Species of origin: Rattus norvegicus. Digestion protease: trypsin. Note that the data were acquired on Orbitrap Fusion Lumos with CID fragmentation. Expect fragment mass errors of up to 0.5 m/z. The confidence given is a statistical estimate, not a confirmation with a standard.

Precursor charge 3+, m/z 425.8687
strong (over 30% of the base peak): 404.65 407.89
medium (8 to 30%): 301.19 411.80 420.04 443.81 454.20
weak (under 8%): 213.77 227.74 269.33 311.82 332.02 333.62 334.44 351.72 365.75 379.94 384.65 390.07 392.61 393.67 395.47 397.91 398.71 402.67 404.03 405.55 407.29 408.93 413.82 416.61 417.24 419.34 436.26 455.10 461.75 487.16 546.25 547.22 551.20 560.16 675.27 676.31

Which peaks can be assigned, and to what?
417.24	y3 +NQR
546.25	y4 +E
675.27	y5 +E
411.80	y6(2+) +M(ox)
454.20	b2 +(tmt)-SH
227.74	b2(2+)
301.19	b3(2+) +M(ox)
365.75	b4(2+) +E
487.16	b6(2+) +EN
420.04	precursor-H2O(3+)
455.10	b2 isotope
547.22	y4 isotope
676.31	y5 isotope

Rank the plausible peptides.
(tmt)-SHM(ox)EENQR [high, 99%]

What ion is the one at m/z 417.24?
m/z 417.24 is due to y3, that is, the last 3 residues (NQR), charge 1+.